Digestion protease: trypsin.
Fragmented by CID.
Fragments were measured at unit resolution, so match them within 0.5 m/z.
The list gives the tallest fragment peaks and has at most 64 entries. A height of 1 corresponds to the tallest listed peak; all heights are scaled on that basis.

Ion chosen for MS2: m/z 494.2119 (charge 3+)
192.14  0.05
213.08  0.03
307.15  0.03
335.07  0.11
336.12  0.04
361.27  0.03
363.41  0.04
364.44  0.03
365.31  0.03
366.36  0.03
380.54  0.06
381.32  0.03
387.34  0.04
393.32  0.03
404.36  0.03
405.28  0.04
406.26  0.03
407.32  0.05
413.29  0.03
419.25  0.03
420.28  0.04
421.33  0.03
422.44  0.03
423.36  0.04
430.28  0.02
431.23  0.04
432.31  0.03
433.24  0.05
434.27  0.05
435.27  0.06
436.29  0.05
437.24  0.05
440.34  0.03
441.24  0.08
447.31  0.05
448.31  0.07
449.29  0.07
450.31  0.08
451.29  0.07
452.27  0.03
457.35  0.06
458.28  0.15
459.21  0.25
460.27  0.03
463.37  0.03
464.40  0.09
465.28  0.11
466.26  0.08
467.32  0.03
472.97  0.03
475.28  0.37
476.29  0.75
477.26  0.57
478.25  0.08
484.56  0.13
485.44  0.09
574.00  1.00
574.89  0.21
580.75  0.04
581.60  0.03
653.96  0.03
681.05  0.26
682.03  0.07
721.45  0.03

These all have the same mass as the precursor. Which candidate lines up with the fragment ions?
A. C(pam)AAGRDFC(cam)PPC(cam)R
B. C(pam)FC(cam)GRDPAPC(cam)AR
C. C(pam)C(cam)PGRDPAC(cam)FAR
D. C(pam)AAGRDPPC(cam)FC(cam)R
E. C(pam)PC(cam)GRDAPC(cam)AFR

C - C(pam)C(cam)PGRDPAC(cam)FAR. For the b and y ions, the match counts are 5 for A, 7 for B, 9 for C, 5 for D and 7 for E.

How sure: 90%
Annotated peaks:
y10++	574.00
b2	335.07
y6	721.45
y3	393.32